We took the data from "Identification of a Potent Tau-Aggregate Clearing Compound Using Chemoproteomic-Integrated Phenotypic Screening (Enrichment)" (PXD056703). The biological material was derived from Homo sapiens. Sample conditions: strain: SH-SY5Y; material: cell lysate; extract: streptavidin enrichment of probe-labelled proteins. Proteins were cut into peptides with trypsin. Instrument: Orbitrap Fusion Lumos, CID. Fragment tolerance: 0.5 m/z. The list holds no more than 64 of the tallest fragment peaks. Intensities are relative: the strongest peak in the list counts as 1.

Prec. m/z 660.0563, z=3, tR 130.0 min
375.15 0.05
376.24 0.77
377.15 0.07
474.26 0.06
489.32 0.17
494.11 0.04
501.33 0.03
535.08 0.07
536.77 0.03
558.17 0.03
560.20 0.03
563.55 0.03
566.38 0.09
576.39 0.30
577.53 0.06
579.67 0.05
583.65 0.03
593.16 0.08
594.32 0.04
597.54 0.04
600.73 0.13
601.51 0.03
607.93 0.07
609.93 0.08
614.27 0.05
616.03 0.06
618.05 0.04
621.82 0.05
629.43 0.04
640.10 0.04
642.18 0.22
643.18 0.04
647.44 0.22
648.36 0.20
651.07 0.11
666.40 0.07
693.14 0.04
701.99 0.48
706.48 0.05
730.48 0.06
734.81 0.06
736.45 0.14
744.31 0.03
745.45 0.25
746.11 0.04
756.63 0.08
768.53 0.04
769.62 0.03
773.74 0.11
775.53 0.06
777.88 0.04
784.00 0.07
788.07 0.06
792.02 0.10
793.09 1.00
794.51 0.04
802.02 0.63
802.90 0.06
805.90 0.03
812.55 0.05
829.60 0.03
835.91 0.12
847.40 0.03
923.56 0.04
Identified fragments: y1 +K(+229.16) = 376.24; y2 +L = 489.32; y3 +S = 576.39; y4 +A = 647.44; b4 = 494.11; b9²⁺ = 474.26; b11²⁺ +IA = 566.38; b14²⁺ +SIA = 701.99; b15²⁺ +S = 745.45; b16²⁺ +L = 802.02; y4-H2O = 629.43; b12-H2O²⁺ = 600.73; b15-H2O²⁺ = 736.45; b16-H2O²⁺ = 793.09; y1+i = 377.15; y3+i = 577.53
Candidate peptides:
1. NHEIVPGSLIASIASLK(+229.16) (prob. 0.99)
Chemical formula: C86[13C]4H153N22[15N]O26 | Mass error: +0.5 ppm | Intensity explained: 61% | Bond coverage: 7 of 16 | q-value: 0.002 | Source protein: Serine/threonine-protein kinase RIO2 (RIOK2, Q9BVS4) | Position in protein: 29-45 | Species: Homo sapiens | Observed mass: 1977.147 Da | Order taken from the database: N1-I4, V5-L9, I10-A11, S12-I13